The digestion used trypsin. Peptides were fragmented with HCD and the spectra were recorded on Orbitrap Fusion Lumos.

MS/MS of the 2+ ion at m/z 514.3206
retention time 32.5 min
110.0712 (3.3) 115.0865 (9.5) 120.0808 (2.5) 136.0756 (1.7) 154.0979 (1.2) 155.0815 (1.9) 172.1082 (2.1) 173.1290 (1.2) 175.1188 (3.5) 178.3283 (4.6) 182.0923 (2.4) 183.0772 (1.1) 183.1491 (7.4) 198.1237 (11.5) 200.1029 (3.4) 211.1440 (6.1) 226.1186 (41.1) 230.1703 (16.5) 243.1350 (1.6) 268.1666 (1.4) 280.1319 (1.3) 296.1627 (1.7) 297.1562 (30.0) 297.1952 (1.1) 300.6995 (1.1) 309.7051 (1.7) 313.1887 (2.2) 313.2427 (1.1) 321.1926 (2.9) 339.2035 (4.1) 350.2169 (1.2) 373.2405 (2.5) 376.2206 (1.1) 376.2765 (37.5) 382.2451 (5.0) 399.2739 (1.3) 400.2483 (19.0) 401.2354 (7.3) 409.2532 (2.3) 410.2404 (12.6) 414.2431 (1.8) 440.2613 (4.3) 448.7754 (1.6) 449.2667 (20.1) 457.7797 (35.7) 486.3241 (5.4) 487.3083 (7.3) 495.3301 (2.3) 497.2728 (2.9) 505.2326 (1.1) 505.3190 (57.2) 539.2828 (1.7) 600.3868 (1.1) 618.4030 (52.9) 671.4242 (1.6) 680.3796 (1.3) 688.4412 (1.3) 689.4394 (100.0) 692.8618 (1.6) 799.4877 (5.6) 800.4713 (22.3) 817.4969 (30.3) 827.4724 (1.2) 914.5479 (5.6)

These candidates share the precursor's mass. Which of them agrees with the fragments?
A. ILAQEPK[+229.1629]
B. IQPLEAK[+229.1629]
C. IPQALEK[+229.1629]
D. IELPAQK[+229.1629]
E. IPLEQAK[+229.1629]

Answer: C

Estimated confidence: 0.99
Assigned peaks: 172.1082 [int QA-28], 183.1491 [a2], 198.1237 [int PQ-28], 200.1029 [int QA], 211.1440 [b2], 226.1186 [int PQ], 230.1703 [intact tag], 243.1350 [int LE], 297.1562 [int PQA], 313.1887 [int QAL], 321.1926 [b3-18], 339.2035 [b3], 376.2765 [y1], 382.2451 [a4], 400.2483 [y5-18(2+)], 409.2532 [y5(2+)], 410.2404 [b4], 448.7754 [y6-18(2+)], 449.2667 [y6-17(2+)], 457.7797 [y6(2+)], 487.3083 [y2-18], 505.3190 [y2], 539.2828 [int PQALE], 600.3868 [y3-18], 618.4030 [y3], 671.4242 [y4-18], 689.4394 [y4], 799.4877 [y5-18], 800.4713 [y5-17], 817.4969 [y5], 914.5479 [y6]